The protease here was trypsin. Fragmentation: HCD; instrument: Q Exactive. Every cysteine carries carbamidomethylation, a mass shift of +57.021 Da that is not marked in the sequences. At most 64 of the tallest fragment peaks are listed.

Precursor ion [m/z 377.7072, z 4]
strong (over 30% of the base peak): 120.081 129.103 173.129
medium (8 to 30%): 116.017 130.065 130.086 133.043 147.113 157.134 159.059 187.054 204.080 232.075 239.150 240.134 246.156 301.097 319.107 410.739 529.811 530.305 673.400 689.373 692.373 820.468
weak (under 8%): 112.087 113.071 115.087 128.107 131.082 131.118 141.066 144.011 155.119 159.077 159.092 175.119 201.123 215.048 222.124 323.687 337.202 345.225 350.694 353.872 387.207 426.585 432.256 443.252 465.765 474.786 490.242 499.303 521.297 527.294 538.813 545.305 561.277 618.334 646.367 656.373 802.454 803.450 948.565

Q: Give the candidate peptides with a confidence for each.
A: {"CASIQKFGERALK": "almost certain, 99%"}

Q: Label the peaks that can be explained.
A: {"112.087": "Imm-R-NH3", "120.081": "Imm-F", "129.103": "y1-H2O", "130.086": "y1-NH3", "131.082": "internal AS-CO", "133.043": "a1", "141.066": "internal AS-H2O", "147.113": "y1", "159.077": "internal AS", "173.129": "internal SI-CO", "201.123": "internal SI", "204.080": "a2", "232.075": "b2", "301.097": "b3-H2O", "319.107": "b3", "337.202": "y6(2+)", "410.739": "y7(2+)", "474.786": "y8(2+)", "490.242": "internal FGER", "529.811": "y9-H2O(2+)", "530.305": "y9-NH3(2+)", "538.813": "y9(2+)", "656.373": "y6-NH3", "673.400": "y6", "802.454": "y7-H2O", "820.468": "y7", "948.565": "y8"}

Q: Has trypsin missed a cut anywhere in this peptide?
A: 2; cleavage was missed after K6 and R10.

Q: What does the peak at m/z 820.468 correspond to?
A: m/z 820.468 is labelled y7, which refers to the last 7 residues (FGERALK), charge 1+.

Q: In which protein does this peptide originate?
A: Albumin (ALB, P02769), residues 223 to 235.